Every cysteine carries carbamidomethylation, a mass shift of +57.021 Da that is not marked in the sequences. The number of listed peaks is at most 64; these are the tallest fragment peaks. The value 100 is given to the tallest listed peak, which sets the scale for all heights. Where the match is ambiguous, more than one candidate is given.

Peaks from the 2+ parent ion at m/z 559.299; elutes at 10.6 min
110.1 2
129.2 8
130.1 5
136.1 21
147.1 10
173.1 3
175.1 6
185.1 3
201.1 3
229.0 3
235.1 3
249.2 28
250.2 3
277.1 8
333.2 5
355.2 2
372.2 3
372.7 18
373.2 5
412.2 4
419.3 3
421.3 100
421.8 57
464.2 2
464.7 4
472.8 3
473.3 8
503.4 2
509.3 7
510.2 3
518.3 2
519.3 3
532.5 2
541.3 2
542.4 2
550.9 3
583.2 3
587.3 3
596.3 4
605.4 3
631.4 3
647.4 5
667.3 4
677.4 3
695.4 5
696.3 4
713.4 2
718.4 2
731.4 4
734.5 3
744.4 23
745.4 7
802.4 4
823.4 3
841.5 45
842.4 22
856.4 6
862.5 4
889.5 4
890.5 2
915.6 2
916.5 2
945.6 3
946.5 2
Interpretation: LYPPQADSVK
Match probability: 0.99
Alternative assignments: none close
Formula: C51H80N12O16
Monoisotopic mass: 1116.5815 Da
Share of listed intensity explained: 58%
Bond coverage: 6 of 9
Protein match: ATP-dependent DNA helicase Hel308 (hel308, A9A311)
Protein's organism: Nitrosopumilus maritimus
Precursor neutral mass: 1116.583 Da
Order taken from the database: L1-Y2, A6-D7, S8-V9
Peak annotations:
110.1 2 n/a
129.2 8 y_1-H2O
130.1 5 n/a
136.1 21 imm(Y)
147.1 10 y_1
173.1 3 n/a
175.1 6 n/a
185.1 3 n/a
201.1 3 n/a
229.0 3 n/a
235.1 3 n/a
249.2 28 a_2
250.2 3 n/a
277.1 8 b_2
333.2 5 y_3
355.2 2 n/a
372.2 3 n/a
372.7 18 y_7++
373.2 5 n/a
412.2 4 n/a
419.3 3 n/a
421.3 100 y_8++
421.8 57 n/a
464.2 2 n/a
464.7 4 n/a
472.8 3 n/a
473.3 8 n/a
503.4 2 n/a
509.3 7 n/a
510.2 3 n/a
518.3 2 n/a
519.3 3 y_5
532.5 2 n/a
541.3 2 n/a
542.4 2 n/a
550.9 3 n/a
583.2 3 n/a
587.3 3 n/a
596.3 4 n/a
605.4 3 n/a
631.4 3 n/a
647.4 5 y_6
667.3 4 n/a
677.4 3 n/a
695.4 5 n/a
696.3 4 n/a
713.4 2 n/a
718.4 2 n/a
731.4 4 n/a
734.5 3 n/a
744.4 23 y_7
745.4 7 y_7 isotope
802.4 4 n/a
823.4 3 y_8-H2O
841.5 45 y_8
842.4 22 y_8 isotope
856.4 6 n/a
862.5 4 n/a
889.5 4 n/a
890.5 2 n/a
915.6 2 n/a
916.5 2 n/a
945.6 3 n/a
946.5 2 n/a

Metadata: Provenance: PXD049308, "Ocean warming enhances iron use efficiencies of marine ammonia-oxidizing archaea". The sample under study is from Nitrosopumilus maritimus SCM1. Experimental condition: strain: SCM1; material: whole cells; medium: trace metal clean medium with 1 mM ammonia. Proteolysis: trypsin. Source instrument: Orbitrap Fusion. The fragment scans are low resolution (about ±0.5 m/z).